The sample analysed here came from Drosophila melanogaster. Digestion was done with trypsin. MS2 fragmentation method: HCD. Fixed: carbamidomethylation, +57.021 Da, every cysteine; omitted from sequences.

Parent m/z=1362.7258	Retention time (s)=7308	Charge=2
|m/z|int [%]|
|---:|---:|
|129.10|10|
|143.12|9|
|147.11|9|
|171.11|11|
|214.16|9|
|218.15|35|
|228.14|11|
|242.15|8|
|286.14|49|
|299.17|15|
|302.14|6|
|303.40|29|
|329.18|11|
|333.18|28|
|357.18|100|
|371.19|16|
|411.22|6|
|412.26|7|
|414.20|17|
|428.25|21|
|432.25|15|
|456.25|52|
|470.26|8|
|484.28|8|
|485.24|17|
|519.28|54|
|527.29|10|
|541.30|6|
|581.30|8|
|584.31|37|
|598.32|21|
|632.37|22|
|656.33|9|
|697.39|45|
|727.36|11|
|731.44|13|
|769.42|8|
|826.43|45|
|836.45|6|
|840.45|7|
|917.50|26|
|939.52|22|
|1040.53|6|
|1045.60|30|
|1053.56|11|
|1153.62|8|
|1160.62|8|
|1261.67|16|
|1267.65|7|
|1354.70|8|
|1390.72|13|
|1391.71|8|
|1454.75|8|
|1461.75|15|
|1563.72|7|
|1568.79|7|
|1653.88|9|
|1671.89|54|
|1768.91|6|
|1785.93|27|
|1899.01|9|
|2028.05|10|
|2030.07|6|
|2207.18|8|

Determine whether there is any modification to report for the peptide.
No, there is none to report.

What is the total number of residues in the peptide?
Length: 26 residues.

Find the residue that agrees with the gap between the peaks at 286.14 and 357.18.
Delta = 71.04; match: alanine (A) (residue mass 71.04).

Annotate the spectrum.
147.11 -> y1, 218.15 -> y2, 333.18 -> y3, 432.25 -> y4, 519.28 -> y5, 632.37 -> y6, 731.44 -> y7, 917.50 -> y9, 1045.60 -> y10, 1160.62 -> y11, 1261.67 -> y12, 1390.72 -> y13, 1461.75 -> y14, 1671.89 -> y16, 836.45 -> y16 2+, 1785.93 -> y17, 1899.01 -> y18, 2028.05 -> y19, 171.11 -> b2, 286.14 -> b3, 357.18 -> b4, 456.25 -> b5, 584.31 -> b6, 697.39 -> b7, 826.43 -> b8, 939.52 -> b9, 1053.56 -> b10, 129.10 -> y1-H2O, 1653.88 -> y16-H2O, 1768.91 -> y17-NH3, 143.12 -> a2, 329.18 -> a4, 428.25 -> a5, 214.16 -> int(QI-CO), 228.14 -> int(VQ), 242.15 -> int(QI), 299.17 -> int(AVQ), 302.14 -> int(AET), 371.19 -> int(QIE), 411.22 -> int(PLAE), 412.26 -> int(AVQI), 414.20 -> int(DAVQ), 470.26 -> int(VQIE), 484.28 -> int(QIEI)

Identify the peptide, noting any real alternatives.
AVDAVQIEINPLAETDKGEVISVDAK (confident)

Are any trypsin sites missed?
1, C-terminal to K17.

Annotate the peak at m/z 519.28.
m/z 519.28, ion y5, the last 5 residues (SVDAK), charge 1+.

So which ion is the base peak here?
Ion: b4. m/z: 357.18. Corresponds to the first 4 residues (AVDA), charge 1+.

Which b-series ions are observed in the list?
b2, b3, b4, b5, b6, b7, b8, b9 and b10.